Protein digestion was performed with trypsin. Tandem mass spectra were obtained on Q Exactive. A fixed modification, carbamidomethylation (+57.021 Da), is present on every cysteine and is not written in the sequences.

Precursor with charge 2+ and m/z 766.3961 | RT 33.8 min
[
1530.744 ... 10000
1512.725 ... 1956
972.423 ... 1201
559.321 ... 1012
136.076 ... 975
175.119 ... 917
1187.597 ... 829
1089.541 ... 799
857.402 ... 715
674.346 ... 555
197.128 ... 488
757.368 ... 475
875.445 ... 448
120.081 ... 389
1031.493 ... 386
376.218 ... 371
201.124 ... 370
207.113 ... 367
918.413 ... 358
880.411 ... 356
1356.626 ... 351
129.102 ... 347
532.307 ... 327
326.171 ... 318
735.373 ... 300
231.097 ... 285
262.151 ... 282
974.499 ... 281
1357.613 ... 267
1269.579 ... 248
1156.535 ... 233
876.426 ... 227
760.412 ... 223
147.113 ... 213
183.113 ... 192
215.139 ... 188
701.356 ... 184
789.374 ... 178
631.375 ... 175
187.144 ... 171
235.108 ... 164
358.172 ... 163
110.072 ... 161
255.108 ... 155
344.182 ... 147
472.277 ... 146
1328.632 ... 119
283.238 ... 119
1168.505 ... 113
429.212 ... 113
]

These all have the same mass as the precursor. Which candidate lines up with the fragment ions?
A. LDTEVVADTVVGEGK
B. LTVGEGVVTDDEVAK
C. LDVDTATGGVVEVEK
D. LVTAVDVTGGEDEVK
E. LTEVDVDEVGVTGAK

Option E, LTEVDVDEVGVTGAK.

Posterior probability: 99%
Fragment annotation:
129.102: y1-H2O
147.113: y1
187.144: a2
197.128: b2-H2O
201.124: y2-NH3
215.139: b2
326.171: b3-H2O
344.182: b3
376.218: y4
532.307: y6
631.375: y7
760.412: y8
875.445: y9
1089.541: y11